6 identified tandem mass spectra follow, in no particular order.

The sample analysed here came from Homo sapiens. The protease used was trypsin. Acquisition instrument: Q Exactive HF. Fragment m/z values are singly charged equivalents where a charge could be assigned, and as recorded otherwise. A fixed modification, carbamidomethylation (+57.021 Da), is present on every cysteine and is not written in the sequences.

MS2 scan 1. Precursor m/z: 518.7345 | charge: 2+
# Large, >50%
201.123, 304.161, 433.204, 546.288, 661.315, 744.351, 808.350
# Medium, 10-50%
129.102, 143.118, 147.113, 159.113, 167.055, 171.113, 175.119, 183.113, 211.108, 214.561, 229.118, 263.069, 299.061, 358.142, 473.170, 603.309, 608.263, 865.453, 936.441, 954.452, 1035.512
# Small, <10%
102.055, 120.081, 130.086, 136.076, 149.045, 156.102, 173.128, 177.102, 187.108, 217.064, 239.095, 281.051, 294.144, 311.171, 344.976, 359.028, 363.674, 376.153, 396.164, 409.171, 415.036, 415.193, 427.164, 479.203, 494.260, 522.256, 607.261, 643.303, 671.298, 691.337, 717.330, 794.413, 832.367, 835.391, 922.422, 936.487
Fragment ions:
| m/z | ion |
|---|---|
| 175.119 | y1 |
| 304.161 | y2 |
| 433.204 | y3 |
| 546.288 | y4 |
| 661.315 | y5 |
| 808.350 | y6 |
| 229.118 | b2 |
| 376.153 | b3 |
| 415.193 | y3-H2O |
| 643.303 | y5-H2O |
| 744.351 | y6-CH4SO |
| 396.164 | y6-NH3 2+ |
| 211.108 | b2-H2O |
| 358.142 | b3-H2O |
| 473.170 | b4-H2O |
| 102.055 | a1 |
| 201.123 | a2 |
| 263.069 | int. M(+15.99)D |
ID: EVM(+15.99)DLEER
How sure: very high, 99%
Formula: C41H69N11O18S | Matched intensity: 60% | Organism: Homo sapiens

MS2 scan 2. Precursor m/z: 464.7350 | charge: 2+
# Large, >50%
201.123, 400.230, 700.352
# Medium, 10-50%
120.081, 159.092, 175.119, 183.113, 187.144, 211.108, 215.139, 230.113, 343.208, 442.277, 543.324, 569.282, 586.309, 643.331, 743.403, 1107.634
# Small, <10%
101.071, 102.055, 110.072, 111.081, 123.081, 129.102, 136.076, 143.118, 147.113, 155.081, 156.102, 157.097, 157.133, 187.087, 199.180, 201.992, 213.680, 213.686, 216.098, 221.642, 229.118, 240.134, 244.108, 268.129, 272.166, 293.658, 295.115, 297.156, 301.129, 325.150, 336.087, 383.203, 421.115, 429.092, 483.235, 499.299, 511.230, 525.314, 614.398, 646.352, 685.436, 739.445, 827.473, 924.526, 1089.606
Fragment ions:
| m/z | ion |
|---|---|
| 175.119 | y1 |
| 343.208 | y3 |
| 400.230 | y4 |
| 586.309 | y5 |
| 293.658 | y5 2+ |
| 643.331 | y6 |
| 700.352 | y7 |
| 229.118 | b2 |
| 383.203 | y4-NH3 |
| 569.282 | y5-NH3 |
| 211.108 | b2-H2O |
| 268.129 | b3-H2O |
| 325.150 | b4-H2O |
| 511.230 | b5-H2O |
| 102.055 | a1 |
| 201.123 | a2 |
| 129.102 | int. VG-CO |
| 155.081 | int. GP |
| 157.097 | int. VG |
| 244.108 | int. GW |
| 301.129 | int. GGW |
| 159.092 | immonium W |
ID: EVGGWGPAR
How sure: very high, 99%
Formula: C41H61N13O12 | Matched intensity: 52% | Organism: Homo sapiens

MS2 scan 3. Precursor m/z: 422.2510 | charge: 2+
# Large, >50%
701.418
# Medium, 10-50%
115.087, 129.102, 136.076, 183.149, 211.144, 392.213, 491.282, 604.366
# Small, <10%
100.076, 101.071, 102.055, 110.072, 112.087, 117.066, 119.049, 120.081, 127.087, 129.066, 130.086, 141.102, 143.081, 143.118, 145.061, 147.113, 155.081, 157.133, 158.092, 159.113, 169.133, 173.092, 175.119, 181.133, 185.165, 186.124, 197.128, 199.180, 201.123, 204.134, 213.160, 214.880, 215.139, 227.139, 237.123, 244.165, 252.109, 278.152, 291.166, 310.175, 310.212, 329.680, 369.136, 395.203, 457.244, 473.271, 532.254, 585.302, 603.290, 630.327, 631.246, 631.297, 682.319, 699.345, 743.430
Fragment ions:
| m/z | ion |
|---|---|
| 147.113 | y1 |
| 204.134 | y2 |
| 291.166 | y3 |
| 392.213 | y4 |
| 491.282 | y5 |
| 604.366 | y6 |
| 701.418 | y7 |
| 143.081 | b2 |
| 129.102 | y1-H2O |
| 130.086 | y1-NH3 |
| 186.124 | y2-H2O |
| 473.271 | y5-H2O |
| 115.087 | a2 |
| 117.066 | int. SG-CO |
| 145.061 | int. SG |
| 183.149 | int. PL-CO |
| 185.165 | int. LV-CO |
| 201.123 | int. VT |
| 211.144 | int. PL |
| 213.160 | int. LV |
| 310.212 | int. PLV |
ID: AAPLVTSGK
How sure: very high, 99%
Formula: C37H66N10O12 | Matched intensity: 74% | Organism: Homo sapiens

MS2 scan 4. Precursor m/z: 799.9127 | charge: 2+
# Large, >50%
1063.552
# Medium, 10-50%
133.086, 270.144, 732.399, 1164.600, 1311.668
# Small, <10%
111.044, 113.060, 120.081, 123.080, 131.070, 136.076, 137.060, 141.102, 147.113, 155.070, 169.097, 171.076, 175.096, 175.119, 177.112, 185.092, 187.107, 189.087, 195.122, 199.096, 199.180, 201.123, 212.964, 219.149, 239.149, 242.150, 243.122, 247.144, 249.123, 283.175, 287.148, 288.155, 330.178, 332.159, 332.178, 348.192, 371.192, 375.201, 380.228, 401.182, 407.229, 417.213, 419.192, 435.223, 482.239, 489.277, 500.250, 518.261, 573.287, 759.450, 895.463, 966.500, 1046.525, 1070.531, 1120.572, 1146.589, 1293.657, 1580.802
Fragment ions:
| m/z | ion |
|---|---|
| 175.119 | y1 |
| 489.277 | y4 |
| 732.399 | y7 |
| 895.463 | y8 |
| 966.500 | y9 |
| 1063.552 | y10 |
| 1164.600 | y11 |
| 1311.668 | y12 |
| 189.087 | b2 |
| 288.155 | b3 |
| 435.223 | b4 |
| 1046.525 | y10-NH3 |
| 1146.589 | y11-H2O |
| 1293.657 | y12-H2O |
| 171.076 | b2-H2O |
| 270.144 | b3-H2O |
| 417.213 | b4-H2O |
| 518.261 | b5-H2O |
| 407.229 | a4 |
| 141.102 | int. PA-CO |
| 169.097 | int. PA |
| 187.107 | int. SV |
| 201.123 | int. VT |
| 219.149 | int. VF-CO |
| 247.144 | int. VF |
| 249.123 | int. FT |
| 330.178 | int. VFT-H2O |
| 332.159 | int. PAY |
| 348.192 | int. VFT |
| 120.081 | immonium F |
| 136.076 | immonium Y |
ID: TSVFTPAYGSVTNVR
How sure: very high, 99%
Formula: C71H111N19O23 | Matched intensity: 67%

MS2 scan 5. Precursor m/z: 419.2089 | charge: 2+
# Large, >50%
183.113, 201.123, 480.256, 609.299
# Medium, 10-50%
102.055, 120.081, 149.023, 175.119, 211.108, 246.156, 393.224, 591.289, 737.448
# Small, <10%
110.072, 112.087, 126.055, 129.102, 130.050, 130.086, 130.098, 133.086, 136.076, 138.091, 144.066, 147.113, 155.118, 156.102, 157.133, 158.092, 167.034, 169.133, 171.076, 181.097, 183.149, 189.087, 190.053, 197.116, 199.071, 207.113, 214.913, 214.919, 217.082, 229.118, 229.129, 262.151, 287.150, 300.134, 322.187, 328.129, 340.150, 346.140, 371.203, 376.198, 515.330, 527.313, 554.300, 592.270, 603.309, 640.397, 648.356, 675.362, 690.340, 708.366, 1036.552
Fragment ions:
| m/z | ion |
|---|---|
| 175.119 | y1 |
| 246.156 | y2 |
| 393.224 | y3 |
| 480.256 | y4 |
| 609.299 | y5 |
| 708.366 | y6 |
| 229.118 | b2 |
| 158.092 | y1-NH3 |
| 229.129 | y2-NH3 |
| 376.198 | y3-NH3 |
| 591.289 | y5-H2O |
| 211.108 | b2-H2O |
| 340.150 | b3-H2O |
| 102.055 | a1 |
| 201.123 | a2 |
| 189.087 | int. ES-CO |
| 199.071 | int. ES-H2O |
| 217.082 | int. ES |
| 112.087 | immonium R-NH3 |
| 120.081 | immonium F |
ID: EVESFAR
How sure: very high, 99%
Formula: C36H56N10O13 | Matched intensity: 63% | Organism: Homo sapiens

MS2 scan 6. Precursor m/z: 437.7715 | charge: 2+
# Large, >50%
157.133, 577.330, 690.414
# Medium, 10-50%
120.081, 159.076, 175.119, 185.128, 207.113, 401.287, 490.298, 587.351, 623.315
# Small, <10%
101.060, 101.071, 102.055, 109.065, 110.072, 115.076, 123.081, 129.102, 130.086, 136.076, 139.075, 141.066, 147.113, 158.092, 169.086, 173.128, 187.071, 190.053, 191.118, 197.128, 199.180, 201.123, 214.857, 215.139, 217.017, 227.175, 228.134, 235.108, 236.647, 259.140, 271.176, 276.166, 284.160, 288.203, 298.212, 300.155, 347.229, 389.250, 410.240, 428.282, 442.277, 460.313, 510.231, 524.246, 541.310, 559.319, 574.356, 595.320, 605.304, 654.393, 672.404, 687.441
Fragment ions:
| m/z | ion |
|---|---|
| 175.119 | y1 |
| 276.166 | y2 |
| 389.250 | y3 |
| 490.298 | y4 |
| 577.330 | y5 |
| 690.414 | y6 |
| 185.128 | b2 |
| 298.212 | b3 |
| 158.092 | y1-NH3 |
| 259.140 | y2-NH3 |
| 236.647 | y4-H2O 2+ |
| 559.319 | y5-H2O |
| 672.404 | y6-H2O |
| 157.133 | a2 |
| 173.128 | int. LS-CO |
| 197.128 | int. TL-H2O |
| 199.180 | int. LL-CO |
| 201.123 | int. LS |
| 215.139 | int. TL |
| 227.175 | int. LL |
ID: ALLSTLTR
How sure: very high, 99%
Formula: C38H71N11O12 | Matched intensity: 58% | Organism: Homo sapiens